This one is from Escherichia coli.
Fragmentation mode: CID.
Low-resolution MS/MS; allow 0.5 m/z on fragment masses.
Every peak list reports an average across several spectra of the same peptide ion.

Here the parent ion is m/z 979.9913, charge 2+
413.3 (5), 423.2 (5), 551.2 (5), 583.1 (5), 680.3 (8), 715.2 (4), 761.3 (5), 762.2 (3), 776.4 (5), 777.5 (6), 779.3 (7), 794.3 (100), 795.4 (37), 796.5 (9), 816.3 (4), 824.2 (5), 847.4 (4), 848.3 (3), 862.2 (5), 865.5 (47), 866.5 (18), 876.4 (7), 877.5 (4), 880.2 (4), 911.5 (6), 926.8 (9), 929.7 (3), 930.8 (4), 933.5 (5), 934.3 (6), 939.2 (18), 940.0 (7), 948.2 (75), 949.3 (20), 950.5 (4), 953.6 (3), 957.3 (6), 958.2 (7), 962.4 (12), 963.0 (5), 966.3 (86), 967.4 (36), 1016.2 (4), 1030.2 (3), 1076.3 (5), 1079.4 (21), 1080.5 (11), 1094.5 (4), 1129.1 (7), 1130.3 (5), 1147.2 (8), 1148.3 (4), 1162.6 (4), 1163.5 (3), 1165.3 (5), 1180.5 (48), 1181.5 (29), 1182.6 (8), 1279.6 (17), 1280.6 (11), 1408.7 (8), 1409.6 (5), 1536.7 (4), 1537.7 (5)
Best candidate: M(+15.99)FQQEVTITAPNGLHTR, probability 99%
Bond coverage: 10 of 16
Protein's organism: Escherichia coli
Assigned peaks:
ion	m/z
y3	413.3
y5	583.1
y7	794.3
y8	865.5
y9	966.3
y10	1079.4
y11	1180.5
y12	1279.6
y13	1408.7
y14	1536.7
b3	423.2
b4	551.2
b5	680.3
b6	779.3
b7	880.2
b9	1094.5
b10	1165.3
y7-H2O	776.4
y8-H2O	847.4
y11-H2O	1162.6
b6-H2O	761.3
b7-H2O	862.2
b9-H2O	1076.3
y7 isotope	795.4
y8 isotope	866.5
y9 isotope	967.4
y10 isotope	1080.5
y11 isotope	1181.5
y12 isotope	1280.6
y13 isotope	1409.6
y14 isotope	1537.7